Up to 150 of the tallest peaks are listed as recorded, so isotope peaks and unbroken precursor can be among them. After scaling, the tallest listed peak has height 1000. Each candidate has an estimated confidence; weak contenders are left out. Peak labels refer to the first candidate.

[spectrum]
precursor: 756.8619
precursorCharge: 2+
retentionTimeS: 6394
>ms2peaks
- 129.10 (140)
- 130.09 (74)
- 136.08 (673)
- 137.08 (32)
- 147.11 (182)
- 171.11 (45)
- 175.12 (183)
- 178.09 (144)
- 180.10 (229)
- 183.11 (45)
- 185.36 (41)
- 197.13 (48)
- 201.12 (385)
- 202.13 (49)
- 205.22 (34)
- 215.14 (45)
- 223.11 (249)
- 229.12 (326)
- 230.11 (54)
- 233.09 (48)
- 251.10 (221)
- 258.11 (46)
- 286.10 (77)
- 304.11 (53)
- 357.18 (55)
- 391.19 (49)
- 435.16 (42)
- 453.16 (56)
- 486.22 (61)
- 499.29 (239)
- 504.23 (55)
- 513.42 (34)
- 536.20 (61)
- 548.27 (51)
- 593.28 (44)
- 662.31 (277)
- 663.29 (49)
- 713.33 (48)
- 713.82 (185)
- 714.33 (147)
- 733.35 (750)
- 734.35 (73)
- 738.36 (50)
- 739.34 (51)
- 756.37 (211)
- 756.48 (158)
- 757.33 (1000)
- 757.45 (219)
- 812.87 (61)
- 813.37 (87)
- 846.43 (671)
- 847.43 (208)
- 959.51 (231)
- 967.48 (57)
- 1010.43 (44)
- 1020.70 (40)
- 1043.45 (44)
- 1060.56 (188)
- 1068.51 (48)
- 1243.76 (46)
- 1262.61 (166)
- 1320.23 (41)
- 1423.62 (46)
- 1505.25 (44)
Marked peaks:
147.11: y1 +K
548.27: y5
662.31: y6 +N
733.35: y7 +A
846.43: y8 +L
959.51: y9 +L
1060.56: y10 +T
1262.61: y12 +SD
251.10: b2 +YS
453.16: b4 +SD
129.10: y1-H2O
130.09: y1-NH3
201.12: y2-NH3
233.09: b2-H2O
435.16: b4-H2O
536.20: b5-H2O
223.11: a2
197.13: int(TL-H2O)
215.14: int(TL)
286.10: int(SDT-H2O)
304.11: int(SDT)
136.08: Y immonium
137.08: Y immonium isotope
202.13: y2-NH3 isotope
734.35: y7 isotope
847.43: y8 isotope
Peptide: YSSDTLLANSNEAK (very high, 99%)
Elemental formula: C63H101N17O26
Matched intensity: 54%
Source protein: Pre-mRNA-splicing factor ISY1 homolog (TRIADDRAFT_23391, B3RV12)
Residues: 239-252
Order not fixed by the main ion series: Y1-S2, S3-D4, S10-A13

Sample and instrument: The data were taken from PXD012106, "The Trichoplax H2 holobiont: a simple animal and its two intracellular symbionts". Species of origin: Trichoplax sp. H2. Metaproteomics of whole Trichoplax H2 animals hosting two intracellular bacterial symbionts. Pooled samples of 10 or 30 individuals were analysed to characterise symbiont physiology. No experimental contrast between conditions is designed. Conditions of this sample: material: whole animals. The digesting enzyme was trypsin. The mass spectrometer used was Q Exactive, with HCD as the fragmentation method.